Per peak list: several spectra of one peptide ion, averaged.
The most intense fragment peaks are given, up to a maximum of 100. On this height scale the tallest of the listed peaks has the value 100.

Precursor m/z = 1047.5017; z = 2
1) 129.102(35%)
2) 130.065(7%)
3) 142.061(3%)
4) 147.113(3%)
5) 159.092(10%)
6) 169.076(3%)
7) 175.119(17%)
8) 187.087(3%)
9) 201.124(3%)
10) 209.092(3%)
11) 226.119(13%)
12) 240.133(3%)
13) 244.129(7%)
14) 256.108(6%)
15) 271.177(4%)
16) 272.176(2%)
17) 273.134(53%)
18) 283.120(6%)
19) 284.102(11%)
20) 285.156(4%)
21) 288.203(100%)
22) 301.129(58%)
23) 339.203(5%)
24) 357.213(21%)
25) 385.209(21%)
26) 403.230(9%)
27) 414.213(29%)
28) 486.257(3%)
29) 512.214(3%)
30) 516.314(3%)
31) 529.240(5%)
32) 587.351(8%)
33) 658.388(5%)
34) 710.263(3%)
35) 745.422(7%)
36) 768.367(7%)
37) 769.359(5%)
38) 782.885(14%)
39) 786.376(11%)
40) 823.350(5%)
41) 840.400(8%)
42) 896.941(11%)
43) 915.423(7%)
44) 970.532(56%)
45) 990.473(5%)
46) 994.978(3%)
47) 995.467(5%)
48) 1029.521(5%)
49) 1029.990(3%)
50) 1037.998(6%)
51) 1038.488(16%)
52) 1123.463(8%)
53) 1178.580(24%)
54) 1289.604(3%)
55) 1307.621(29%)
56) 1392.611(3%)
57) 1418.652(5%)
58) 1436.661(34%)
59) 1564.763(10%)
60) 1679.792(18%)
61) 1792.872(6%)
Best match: NWIDK(mmts)EEYPQSAAIDLR (confidence 0.99)
Modifications: methylthio (MMTS) blocking on K5 | Molecular formula: C92H140N24O30S | Backbone bonds with an ion: 12 of 16 | Order taken from the database: K5-Y8, P9-Q10
Annotated peaks: 175.119 (y1), 288.203 (y2), 403.230 (y3), 516.314 (y4), 587.351 (y5), 658.388 (y6), 745.422 (y7), 970.532 (y9), 990.473 (y16^2), 301.129 (b2), 414.213 (b3), 529.240 (b4), 271.177 (y2-NH3), 283.120 (b2-H2O), 284.102 (b2-NH3), 512.214 (b4-NH3), 273.134 (a2), 1038.488 (p-H2O^2), 226.119 (internal PQ), 159.092 (imm. W)

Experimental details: The sample comes from Escherichia coli. Frag. method: HCD.